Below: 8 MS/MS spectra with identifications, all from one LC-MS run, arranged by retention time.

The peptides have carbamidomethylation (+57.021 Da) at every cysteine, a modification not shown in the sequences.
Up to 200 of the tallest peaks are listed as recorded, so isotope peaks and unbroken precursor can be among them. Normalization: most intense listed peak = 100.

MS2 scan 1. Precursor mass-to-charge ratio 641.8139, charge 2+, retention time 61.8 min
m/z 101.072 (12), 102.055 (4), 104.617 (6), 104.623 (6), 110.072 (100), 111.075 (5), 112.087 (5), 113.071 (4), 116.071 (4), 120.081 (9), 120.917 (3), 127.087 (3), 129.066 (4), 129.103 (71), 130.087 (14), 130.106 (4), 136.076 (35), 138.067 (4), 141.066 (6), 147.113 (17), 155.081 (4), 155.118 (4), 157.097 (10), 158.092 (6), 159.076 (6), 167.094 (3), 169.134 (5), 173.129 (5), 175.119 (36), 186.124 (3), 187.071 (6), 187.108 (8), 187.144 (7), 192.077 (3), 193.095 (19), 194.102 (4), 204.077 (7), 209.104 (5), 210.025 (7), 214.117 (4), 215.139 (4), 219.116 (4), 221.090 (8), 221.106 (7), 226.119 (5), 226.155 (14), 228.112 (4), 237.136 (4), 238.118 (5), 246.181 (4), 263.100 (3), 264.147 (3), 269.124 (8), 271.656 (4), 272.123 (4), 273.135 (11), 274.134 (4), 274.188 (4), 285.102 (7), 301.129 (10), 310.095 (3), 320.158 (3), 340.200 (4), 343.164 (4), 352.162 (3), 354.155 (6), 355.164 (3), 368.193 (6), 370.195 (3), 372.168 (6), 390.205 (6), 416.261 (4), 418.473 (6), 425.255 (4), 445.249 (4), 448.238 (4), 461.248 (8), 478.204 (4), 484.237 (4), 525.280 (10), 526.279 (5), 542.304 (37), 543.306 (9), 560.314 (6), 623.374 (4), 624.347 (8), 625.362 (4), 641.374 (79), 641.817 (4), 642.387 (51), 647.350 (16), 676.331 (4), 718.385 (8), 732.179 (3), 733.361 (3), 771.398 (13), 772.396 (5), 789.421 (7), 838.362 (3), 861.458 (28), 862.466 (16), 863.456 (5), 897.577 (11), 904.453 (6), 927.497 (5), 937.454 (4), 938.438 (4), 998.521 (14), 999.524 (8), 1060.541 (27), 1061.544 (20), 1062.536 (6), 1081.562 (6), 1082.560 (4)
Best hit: HM[Oxidation]AGVPEEIQR (99%)
Peak labels: {"110.072": "immonium H", "175.119": "y1", "998.521": "y9", "771.398": "y6", "101.072": "immonium Q", "999.524": "y9 iso1", "285.102": "b2", "158.092": "y1-NH3", "1081.562": "y10-CH4SO", "927.497": "y8", "112.087": "immonium R-NH3", "772.396": "y6 iso1", "111.075": "immonium H iso1", "641.817": "prec²⁺", "1082.560": "y10-CH4SO iso1", "102.055": "immonium E", "416.261": "y3"}

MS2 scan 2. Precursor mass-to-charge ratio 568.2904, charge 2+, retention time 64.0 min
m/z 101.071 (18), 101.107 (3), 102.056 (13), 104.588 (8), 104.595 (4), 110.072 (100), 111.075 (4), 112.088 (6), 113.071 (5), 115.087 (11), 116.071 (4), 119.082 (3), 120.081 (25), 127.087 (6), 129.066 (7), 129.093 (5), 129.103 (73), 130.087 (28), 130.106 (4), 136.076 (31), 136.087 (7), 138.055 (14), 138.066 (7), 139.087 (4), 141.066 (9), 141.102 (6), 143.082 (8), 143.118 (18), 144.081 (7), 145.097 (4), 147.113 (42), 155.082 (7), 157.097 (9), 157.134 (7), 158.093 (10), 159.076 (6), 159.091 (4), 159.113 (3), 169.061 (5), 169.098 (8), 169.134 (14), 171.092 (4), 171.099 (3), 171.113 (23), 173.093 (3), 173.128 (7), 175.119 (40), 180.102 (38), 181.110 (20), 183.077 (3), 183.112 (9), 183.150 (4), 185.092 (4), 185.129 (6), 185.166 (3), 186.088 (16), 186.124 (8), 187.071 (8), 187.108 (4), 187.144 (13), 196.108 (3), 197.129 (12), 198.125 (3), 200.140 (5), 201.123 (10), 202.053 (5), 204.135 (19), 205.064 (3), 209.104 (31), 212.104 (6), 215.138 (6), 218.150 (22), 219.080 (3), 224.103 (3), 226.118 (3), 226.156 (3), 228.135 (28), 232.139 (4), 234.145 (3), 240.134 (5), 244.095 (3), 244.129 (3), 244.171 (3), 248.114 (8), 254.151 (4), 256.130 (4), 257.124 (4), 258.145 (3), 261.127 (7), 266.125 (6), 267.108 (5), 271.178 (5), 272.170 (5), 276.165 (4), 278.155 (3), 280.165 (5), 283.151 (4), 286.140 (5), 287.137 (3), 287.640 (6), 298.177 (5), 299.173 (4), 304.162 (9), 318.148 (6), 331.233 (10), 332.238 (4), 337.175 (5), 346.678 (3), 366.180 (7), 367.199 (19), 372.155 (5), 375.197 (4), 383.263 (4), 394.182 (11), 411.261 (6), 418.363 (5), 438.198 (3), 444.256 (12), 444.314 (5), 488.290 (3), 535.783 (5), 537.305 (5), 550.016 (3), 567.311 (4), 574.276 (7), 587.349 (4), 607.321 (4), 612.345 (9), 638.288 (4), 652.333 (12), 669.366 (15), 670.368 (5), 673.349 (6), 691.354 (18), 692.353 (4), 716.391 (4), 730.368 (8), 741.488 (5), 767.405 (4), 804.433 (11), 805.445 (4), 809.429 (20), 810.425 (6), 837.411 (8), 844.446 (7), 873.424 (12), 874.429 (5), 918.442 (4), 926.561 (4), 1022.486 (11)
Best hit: LGGAGQDAVYGK (99%)
Peak labels: {"129.103": "y1-H2O", "147.113": "y1", "136.076": "immonium Y", "130.087": "y1-NH3", "228.135": "b3", "171.113": "b2", "204.135": "y2", "367.199": "y3", "101.071": "immonium Q", "143.118": "a2", "186.088": "internal-GGA", "652.333": "y6", "1022.486": "y11", "837.411": "y8", "186.124": "y2-H2O", "200.140": "a3", "271.178": "a4", "372.155": "internal-AGQD", "286.140": "internal-DAV", "537.305": "y5", "299.173": "b4", "257.124": "internal-AGQ", "187.108": "y2-NH3", "130.106": "y1-H2O iso1", "101.107": "immonium K"}
Probable co-eluting peptide: HAGQPTVILAK (2+, m/z 567.84): b2 209.104, y2 218.150, b3 266.125, y3 331.233, b4 394.182, b7 691.354, y7 741.488, b8 804.433

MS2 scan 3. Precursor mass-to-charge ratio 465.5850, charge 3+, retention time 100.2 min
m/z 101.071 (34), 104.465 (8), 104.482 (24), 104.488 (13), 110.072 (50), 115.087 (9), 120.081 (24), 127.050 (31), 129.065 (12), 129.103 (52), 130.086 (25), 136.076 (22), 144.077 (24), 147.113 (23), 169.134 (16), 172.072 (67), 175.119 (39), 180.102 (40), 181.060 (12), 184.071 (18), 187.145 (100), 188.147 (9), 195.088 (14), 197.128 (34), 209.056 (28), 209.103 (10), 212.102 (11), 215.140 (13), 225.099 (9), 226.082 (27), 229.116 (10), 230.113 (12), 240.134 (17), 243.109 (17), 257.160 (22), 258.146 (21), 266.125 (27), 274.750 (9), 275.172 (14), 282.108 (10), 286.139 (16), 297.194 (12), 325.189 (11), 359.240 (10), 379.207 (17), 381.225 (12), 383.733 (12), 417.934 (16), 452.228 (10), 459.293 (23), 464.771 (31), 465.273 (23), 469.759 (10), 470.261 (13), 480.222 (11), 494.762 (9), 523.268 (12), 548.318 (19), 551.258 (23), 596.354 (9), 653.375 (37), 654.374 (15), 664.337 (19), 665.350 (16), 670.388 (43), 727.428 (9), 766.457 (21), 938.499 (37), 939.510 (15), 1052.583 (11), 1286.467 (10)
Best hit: NGATLGDIGHAIQK (99%)
Peak labels: {"172.072": "b2", "129.103": "y1-H2O", "110.072": "immonium H", "938.499": "y9", "653.375": "y6", "101.071": "immonium Q", "266.125": "internal-GHA", "226.082": "b3-NH3", "130.086": "y1-NH3", "144.077": "a2", "147.113": "y1", "459.293": "y4", "257.160": "y2-H2O", "258.146": "y2-NH3", "766.457": "y7", "379.207": "internal-IGHA", "243.109": "b3", "286.139": "internal-LGD", "654.374": "y6 iso1", "939.510": "y9 iso1", "275.172": "y2", "383.733": "y7²⁺", "230.113": "internal-GAT", "212.102": "internal-GAT-H2O", "469.759": "y9²⁺", "596.354": "y5", "225.099": "b3-H2O"}

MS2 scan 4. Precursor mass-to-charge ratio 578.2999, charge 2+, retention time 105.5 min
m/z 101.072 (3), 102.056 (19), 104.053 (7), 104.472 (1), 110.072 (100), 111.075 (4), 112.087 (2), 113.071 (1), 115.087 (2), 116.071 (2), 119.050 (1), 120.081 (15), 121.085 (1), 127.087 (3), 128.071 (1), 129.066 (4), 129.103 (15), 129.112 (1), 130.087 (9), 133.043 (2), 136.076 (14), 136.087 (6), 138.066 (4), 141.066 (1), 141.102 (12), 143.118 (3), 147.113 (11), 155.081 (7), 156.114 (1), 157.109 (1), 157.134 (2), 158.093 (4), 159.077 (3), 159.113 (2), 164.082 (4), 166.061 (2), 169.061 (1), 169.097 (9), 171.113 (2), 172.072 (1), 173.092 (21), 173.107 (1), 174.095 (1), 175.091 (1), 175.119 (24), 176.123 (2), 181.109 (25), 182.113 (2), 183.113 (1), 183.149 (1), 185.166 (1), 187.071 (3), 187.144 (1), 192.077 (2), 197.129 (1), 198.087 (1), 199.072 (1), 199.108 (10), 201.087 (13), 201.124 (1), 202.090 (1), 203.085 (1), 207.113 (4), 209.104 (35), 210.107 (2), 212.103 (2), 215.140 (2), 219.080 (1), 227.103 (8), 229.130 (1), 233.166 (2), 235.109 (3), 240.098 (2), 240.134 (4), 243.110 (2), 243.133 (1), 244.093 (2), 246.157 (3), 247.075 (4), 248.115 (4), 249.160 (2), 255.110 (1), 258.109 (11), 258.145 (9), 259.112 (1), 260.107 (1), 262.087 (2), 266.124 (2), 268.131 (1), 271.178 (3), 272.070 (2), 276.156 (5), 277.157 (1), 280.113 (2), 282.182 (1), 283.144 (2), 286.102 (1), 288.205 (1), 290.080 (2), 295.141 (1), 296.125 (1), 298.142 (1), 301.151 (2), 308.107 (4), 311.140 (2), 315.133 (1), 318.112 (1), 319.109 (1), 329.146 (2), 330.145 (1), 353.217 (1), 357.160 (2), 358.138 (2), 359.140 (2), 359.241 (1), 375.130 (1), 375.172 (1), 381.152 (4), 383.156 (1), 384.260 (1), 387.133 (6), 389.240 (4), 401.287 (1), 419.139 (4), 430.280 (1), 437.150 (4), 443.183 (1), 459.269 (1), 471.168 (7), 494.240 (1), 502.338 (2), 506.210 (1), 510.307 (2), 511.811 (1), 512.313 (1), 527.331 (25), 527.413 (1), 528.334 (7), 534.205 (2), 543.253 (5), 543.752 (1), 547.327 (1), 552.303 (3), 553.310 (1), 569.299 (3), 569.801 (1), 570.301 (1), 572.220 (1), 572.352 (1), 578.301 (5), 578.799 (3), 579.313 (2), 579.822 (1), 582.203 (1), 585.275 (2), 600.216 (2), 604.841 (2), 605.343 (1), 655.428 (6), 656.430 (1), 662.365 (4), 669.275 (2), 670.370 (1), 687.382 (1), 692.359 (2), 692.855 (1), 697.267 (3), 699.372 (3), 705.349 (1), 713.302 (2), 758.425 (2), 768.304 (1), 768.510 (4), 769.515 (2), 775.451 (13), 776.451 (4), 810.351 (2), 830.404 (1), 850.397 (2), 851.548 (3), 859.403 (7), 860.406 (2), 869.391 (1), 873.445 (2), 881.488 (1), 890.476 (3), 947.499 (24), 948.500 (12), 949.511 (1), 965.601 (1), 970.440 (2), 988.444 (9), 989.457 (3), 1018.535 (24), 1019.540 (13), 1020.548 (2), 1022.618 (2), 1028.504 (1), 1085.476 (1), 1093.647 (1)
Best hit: HAGDLCTLLR (99%)
Peak labels: {"110.072": "immonium H", "209.104": "b2", "181.109": "a2", "947.499": "y8", "1018.535": "y9", "175.119": "y1", "775.451": "y6", "1019.540": "y9 iso1", "948.500": "y8 iso1", "578.301": "prec²⁺", "776.451": "y6 iso1", "381.152": "b4", "158.093": "y1-NH3", "111.075": "immonium H iso1", "662.365": "y5", "129.066": "internal-AG", "248.115": "b3-H2O", "101.072": "internal-AG-CO", "890.476": "y7", "569.299": "prec-H2O²⁺", "578.799": "prec²⁺ iso1", "271.178": "y2-NH3", "112.087": "immonium R-NH3", "244.093": "internal-AGD", "133.043": "immonium C(cam)", "1020.548": "y9 iso2", "210.107": "b2 iso1", "873.445": "y7-NH3", "502.338": "y4", "266.124": "b3", "758.425": "y6-NH3", "262.087": "internal-CT", "182.113": "a2 iso1", "357.160": "internal-LCT-H2O", "176.123": "y1 iso1", "215.140": "internal-TL", "570.301": "prec-H2O²⁺ iso2", "288.205": "y2", "401.287": "y3", "375.172": "internal-LCT", "157.109": "y1-H2O", "197.129": "internal-TL-H2O", "569.801": "prec-H2O²⁺ iso1", "949.511": "y8 iso2", "494.240": "b5", "384.260": "y3-NH3", "129.112": "immonium R", "187.144": "internal-TL-CO"}
Probable co-eluting peptide: APECFYIEK (2+, m/z 578.77): y1 147.113, b2 169.097, y2 276.156, b3 298.142, y3 389.240, y4 552.303, y5 699.372, b6 768.304, y6 859.403, y7 988.444

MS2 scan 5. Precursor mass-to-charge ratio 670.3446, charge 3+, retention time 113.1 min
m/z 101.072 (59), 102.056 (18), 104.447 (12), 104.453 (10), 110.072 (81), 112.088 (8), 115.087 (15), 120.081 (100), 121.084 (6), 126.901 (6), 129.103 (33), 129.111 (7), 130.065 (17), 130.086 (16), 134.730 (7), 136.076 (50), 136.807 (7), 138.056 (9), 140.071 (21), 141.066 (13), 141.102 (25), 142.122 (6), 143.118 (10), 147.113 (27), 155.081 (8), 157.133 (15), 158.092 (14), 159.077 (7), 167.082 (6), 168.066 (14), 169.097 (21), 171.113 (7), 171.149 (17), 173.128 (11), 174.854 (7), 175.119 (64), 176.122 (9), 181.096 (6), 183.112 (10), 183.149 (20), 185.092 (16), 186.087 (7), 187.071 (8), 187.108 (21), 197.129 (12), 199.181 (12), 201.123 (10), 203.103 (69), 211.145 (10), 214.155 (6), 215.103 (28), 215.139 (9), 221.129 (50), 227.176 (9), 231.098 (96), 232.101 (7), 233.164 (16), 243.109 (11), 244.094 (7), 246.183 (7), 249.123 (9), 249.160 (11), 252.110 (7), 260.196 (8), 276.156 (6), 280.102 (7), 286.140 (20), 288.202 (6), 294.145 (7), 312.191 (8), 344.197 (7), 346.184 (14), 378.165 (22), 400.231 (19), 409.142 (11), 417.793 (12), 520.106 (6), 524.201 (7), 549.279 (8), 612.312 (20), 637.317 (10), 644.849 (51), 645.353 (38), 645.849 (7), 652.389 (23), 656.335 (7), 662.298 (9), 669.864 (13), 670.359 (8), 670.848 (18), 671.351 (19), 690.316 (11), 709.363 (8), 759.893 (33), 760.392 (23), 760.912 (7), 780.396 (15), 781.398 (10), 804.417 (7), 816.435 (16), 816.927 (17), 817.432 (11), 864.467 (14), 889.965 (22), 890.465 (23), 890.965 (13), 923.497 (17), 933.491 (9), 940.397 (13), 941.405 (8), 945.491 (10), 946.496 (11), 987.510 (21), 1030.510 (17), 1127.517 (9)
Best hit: TEFLTEPGNRPDAHGVLR (99%)
Peak labels: {"120.081": "immonium F", "231.098": "b2", "110.072": "immonium H", "203.103": "a2", "175.119": "y1", "644.849": "y12²⁺", "645.353": "y12²⁺ iso1", "759.893": "y14²⁺", "890.465": "y16²⁺ iso1", "760.392": "y14²⁺ iso1", "652.389": "y6", "889.965": "y16²⁺", "378.165": "b3", "102.056": "immonium E", "816.435": "y15²⁺", "158.092": "y1-NH3", "864.467": "y8", "890.965": "y16²⁺ iso2", "945.491": "y17-H2O²⁺", "176.122": "y1 iso1", "709.363": "y13²⁺", "112.088": "immonium R-NH3", "645.849": "y12²⁺ iso2", "232.101": "b2 iso1", "288.202": "y2", "121.084": "immonium F iso1"}

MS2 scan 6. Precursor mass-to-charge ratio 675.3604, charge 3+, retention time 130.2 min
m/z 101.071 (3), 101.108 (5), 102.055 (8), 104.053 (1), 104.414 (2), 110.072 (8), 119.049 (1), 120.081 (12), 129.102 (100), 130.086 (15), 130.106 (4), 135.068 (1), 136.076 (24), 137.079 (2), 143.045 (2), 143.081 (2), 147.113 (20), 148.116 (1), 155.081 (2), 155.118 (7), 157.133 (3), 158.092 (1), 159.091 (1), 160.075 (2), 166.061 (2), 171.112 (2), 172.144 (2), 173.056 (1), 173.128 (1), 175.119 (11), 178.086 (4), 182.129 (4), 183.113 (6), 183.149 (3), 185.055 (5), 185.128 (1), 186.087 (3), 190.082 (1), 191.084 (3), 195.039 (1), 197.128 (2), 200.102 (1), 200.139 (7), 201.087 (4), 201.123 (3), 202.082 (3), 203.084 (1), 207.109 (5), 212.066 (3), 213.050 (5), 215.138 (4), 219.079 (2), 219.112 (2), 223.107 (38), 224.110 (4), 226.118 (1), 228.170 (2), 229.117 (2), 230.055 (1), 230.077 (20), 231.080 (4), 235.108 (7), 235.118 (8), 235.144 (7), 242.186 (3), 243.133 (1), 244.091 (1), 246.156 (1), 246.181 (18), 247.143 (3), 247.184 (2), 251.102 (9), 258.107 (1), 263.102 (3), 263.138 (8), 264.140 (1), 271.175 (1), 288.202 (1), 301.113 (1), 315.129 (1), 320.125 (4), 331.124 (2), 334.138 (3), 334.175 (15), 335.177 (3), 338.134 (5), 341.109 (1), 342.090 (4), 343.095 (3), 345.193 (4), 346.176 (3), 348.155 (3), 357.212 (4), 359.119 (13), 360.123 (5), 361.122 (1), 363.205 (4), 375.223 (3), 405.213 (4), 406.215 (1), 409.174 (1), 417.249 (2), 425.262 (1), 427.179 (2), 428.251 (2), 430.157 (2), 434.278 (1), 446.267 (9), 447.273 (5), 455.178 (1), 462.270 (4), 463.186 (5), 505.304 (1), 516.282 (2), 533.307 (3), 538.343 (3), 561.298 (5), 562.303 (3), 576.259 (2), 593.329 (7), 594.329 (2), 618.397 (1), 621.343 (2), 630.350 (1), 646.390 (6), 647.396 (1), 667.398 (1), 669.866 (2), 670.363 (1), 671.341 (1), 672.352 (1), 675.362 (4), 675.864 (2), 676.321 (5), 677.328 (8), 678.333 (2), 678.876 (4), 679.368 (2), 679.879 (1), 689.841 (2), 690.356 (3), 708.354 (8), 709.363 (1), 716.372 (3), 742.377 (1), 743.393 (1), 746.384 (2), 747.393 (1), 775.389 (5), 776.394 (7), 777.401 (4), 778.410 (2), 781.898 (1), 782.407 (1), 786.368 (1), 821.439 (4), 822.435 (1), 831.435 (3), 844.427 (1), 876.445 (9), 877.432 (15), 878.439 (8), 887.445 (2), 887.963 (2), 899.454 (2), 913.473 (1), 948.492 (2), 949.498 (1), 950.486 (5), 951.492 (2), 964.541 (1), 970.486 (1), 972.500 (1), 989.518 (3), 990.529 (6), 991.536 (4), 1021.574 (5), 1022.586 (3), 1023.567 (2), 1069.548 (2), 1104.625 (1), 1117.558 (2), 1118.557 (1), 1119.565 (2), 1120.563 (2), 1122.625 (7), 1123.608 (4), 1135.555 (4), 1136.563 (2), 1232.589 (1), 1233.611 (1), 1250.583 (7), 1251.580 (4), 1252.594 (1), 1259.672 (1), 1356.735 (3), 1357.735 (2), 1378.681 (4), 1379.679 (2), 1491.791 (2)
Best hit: KAYVALKDGQEIDFAEVK (99%)
Peak labels: {"129.102": "y1-H2O", "136.076": "immonium Y", "147.113": "y1", "246.181": "y2", "130.086": "y1-NH3", "334.175": "internal-AYV", "120.081": "immonium F", "446.267": "y4", "708.354": "y6", "102.055": "immonium E", "1250.583": "y11", "593.329": "y5", "200.139": "b2", "183.113": "b2-NH3", "646.390": "b6", "101.108": "a1", "950.486": "y8", "447.273": "y4 iso1", "405.213": "internal-AYVA", "345.193": "b3-H2O", "357.212": "y3-H2O", "363.205": "b3", "675.362": "prec³⁺", "462.270": "b4", "130.106": "y1-H2O iso1", "182.129": "b2-H2O", "821.439": "y7", "1378.681": "y12", "1135.555": "y10", "1251.580": "y11 iso1", "375.223": "y3", "716.372": "b13²⁺", "101.071": "immonium Q", "346.176": "b3-NH3", "348.155": "internal-FAE", "533.307": "b5", "831.435": "y15²⁺", "335.177": "internal-AYV iso1", "334.138": "internal-DFA", "948.492": "y17²⁺", "1379.679": "y12 iso1", "689.841": "y12²⁺", "228.170": "y2-H2O", "428.251": "y4-H2O", "746.384": "y13²⁺", "137.079": "immonium Y iso1", "1136.563": "y10 iso1", "430.157": "internal-DGQE", "247.184": "y2 iso1", "594.329": "y5 iso1", "951.492": "y8 iso1", "516.282": "b5-NH3", "172.144": "a2", "1117.558": "y10-H2O", "406.215": "internal-AYVA iso1", "1232.589": "y11-H2O", "301.113": "internal-DGQ", "1118.557": "y10-H2O iso1", "315.129": "internal-GQE", "647.396": "b6 iso1", "618.397": "a6", "822.435": "y7 iso1", "434.278": "a4", "1252.594": "y11 iso2", "709.363": "y6 iso1", "781.898": "y14²⁺", "148.116": "y1 iso1"}
Probable co-eluting peptide: DNELTVDDSALR (2+, m/z 674.32): y1 175.119, b2 230.077, y2 288.202, b3 359.119, y5 561.298, y6 676.321, y7 775.389, y8 876.445, y9 989.518

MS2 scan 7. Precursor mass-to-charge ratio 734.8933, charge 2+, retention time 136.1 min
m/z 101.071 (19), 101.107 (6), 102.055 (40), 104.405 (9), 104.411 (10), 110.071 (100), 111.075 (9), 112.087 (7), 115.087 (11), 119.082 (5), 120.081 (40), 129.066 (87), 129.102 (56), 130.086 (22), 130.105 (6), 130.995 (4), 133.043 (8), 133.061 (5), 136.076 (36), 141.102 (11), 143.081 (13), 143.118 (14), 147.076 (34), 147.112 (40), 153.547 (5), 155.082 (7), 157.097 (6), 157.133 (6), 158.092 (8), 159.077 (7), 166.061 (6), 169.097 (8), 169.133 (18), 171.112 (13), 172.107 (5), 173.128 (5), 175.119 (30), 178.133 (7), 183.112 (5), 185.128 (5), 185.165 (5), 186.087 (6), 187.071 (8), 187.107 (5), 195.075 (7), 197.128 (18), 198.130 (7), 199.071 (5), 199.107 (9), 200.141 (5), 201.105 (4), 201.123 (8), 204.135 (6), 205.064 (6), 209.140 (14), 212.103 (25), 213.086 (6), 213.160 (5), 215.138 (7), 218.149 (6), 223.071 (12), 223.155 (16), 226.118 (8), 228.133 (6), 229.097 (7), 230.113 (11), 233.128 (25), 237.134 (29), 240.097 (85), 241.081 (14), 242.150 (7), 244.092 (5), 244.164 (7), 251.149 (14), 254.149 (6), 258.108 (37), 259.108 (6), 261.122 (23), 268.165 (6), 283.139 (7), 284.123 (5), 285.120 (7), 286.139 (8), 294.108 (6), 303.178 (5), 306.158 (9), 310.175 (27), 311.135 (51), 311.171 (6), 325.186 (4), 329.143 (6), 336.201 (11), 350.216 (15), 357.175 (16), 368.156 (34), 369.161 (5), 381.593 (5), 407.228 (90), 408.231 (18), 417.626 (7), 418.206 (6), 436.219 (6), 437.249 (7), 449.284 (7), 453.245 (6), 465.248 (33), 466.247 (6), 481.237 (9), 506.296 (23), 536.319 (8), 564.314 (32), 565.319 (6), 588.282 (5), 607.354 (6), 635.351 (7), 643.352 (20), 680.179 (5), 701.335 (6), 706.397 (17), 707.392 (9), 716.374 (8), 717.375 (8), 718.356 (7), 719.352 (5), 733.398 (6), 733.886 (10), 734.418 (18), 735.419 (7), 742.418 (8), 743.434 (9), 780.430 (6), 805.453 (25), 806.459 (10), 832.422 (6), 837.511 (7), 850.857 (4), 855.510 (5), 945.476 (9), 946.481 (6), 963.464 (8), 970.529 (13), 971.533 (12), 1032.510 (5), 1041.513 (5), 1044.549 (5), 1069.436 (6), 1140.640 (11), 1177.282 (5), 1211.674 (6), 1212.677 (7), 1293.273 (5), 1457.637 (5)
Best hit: EQAGIDIVHVPYK (99%)
Peak labels: {"110.071": "immonium H", "407.228": "y3", "129.066": "internal-AG", "240.097": "b2-H2O", "129.102": "y1-H2O", "311.135": "b3-H2O", "147.112": "y1", "102.055": "a1", "258.108": "b2", "136.076": "immonium Y", "368.156": "b4-H2O", "465.248": "internal-DIVH", "237.134": "internal-VH", "310.175": "y2", "233.128": "internal-PY-CO", "261.122": "internal-PY", "506.296": "y4", "130.086": "y1-NH3", "643.352": "y5", "101.071": "immonium Q", "169.133": "internal-VP-CO", "197.128": "internal-VP", "408.231": "y3 iso1", "357.175": "internal-AGID", "350.216": "internal-IVH", "209.140": "internal-VH-CO", "241.081": "b2-NH3", "143.118": "internal-GI-CO", "171.112": "internal-GI", "970.529": "y8", "971.533": "y8 iso1", "336.201": "internal-VHV", "1140.640": "y10", "230.113": "a2", "945.476": "b9-H2O", "111.075": "immonium H iso1", "481.237": "b5-H2O", "742.418": "y6", "286.139": "internal-GID", "1212.677": "y11 iso1", "449.284": "internal-IVHV", "242.150": "internal-AGI", "1211.674": "y11", "466.247": "internal-DIVH iso1", "101.107": "immonium K", "259.108": "b2 iso1", "329.143": "b3", "946.481": "b9-H2O iso1", "130.105": "y1-H2O iso1", "1044.549": "b10-H2O", "855.510": "y7", "213.160": "internal-IV", "185.165": "internal-IV-CO", "369.161": "b4-H2O iso1"}

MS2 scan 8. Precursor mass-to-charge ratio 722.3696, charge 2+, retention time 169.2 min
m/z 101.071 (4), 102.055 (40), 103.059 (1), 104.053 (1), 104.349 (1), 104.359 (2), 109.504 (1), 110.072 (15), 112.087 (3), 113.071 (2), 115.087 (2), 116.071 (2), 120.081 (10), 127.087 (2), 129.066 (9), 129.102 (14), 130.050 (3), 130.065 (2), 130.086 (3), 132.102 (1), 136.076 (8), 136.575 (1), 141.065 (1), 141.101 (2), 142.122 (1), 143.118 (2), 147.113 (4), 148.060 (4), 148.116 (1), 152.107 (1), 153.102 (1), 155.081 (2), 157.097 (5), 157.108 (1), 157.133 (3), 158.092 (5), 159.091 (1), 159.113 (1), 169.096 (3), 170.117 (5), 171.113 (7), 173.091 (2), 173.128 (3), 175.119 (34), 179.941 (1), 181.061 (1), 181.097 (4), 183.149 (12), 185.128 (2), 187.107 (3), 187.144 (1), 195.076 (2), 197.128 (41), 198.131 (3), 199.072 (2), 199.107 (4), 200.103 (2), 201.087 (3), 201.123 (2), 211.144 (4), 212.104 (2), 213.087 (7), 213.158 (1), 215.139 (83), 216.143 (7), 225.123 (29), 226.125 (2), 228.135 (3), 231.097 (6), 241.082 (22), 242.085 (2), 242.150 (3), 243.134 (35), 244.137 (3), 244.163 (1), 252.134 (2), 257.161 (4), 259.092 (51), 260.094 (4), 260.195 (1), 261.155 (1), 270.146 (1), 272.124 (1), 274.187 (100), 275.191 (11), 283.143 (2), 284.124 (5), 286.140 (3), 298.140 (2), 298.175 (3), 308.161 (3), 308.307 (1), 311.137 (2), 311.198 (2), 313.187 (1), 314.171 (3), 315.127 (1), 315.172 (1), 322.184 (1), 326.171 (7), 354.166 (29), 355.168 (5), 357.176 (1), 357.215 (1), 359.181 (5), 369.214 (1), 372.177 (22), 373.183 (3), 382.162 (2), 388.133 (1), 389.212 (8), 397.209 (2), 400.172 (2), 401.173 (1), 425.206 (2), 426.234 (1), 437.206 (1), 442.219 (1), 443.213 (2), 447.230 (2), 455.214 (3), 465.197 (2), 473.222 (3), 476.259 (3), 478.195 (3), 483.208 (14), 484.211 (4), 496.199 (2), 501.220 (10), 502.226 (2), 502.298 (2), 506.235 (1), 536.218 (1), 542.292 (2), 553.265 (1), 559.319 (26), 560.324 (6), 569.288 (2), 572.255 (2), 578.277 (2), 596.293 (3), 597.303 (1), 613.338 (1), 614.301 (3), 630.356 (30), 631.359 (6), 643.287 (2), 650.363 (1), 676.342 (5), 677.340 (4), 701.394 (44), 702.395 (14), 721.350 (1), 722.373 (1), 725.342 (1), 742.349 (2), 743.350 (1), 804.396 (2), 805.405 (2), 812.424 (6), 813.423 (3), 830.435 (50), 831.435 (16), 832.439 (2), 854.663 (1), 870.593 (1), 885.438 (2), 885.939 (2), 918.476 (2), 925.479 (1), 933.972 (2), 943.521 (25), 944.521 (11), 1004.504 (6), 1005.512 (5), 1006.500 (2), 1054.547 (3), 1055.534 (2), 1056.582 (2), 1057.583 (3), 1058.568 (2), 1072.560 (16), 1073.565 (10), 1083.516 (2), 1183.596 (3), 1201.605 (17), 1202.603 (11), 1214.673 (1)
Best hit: EIEELEAAGLDVR (99%)
Peak labels: {"274.187": "y2", "215.139": "a2", "259.092": "internal-EE", "830.435": "y8", "701.394": "y7", "102.055": "a1", "243.134": "b2", "175.119": "y1", "630.356": "y6", "354.166": "b3-H2O", "225.123": "b2-H2O", "559.319": "y5", "943.521": "y9", "372.177": "b3", "241.082": "internal-EE-H2O", "1201.605": "y11", "1072.560": "y10", "831.435": "y8 iso1", "483.208": "b4-H2O", "702.395": "y7 iso1", "1202.603": "y11 iso1", "944.521": "y9 iso1", "275.191": "y2 iso1", "501.220": "b4", "1073.565": "y10 iso1", "129.066": "internal-AG", "389.212": "y3", "171.113": "internal-GL", "216.143": "a2 iso1", "560.324": "y5 iso1", "231.097": "internal-EE-CO", "631.359": "y6 iso1", "812.424": "y8-H2O", "355.168": "b3-H2O iso1", "158.092": "y1-NH3", "257.161": "y2-NH3", "260.094": "internal-EE iso1", "101.071": "internal-AG-CO", "484.211": "b4-H2O iso1", "201.087": "internal-EA", "112.087": "immonium R-NH3", "473.222": "a4", "244.137": "b2 iso1", "596.293": "b5-H2O", "314.171": "internal-LEA", "813.423": "y8-H2O iso1", "242.150": "internal-AGL", "286.140": "internal-GLD", "373.183": "b3 iso1", "1183.596": "y11-H2O", "1054.547": "y10-H2O", "614.301": "b5", "443.213": "internal-ELEA", "200.103": "internal-AAG", "502.298": "y4", "832.439": "y8 iso2", "226.125": "b2-H2O iso1", "173.091": "internal-EA-CO", "502.226": "b4 iso1", "542.292": "y5-NH3", "1055.534": "b10", "242.085": "internal-EE-H2O iso1", "143.118": "internal-GL-CO", "357.176": "internal-AGLD", "157.108": "y1-H2O", "315.172": "internal-LEA iso1", "103.059": "a1 iso1", "313.187": "internal-AAGL", "722.373": "prec²⁺", "272.124": "internal-EAA"}

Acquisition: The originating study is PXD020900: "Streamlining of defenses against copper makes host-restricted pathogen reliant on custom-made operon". The material is from Bordetella bronchiseptica. Sample details: material: cells; medium: Stainer-Scholte medium. Enzymatic digestion was performed using trypsin. Mass spectrometer: Q Exactive.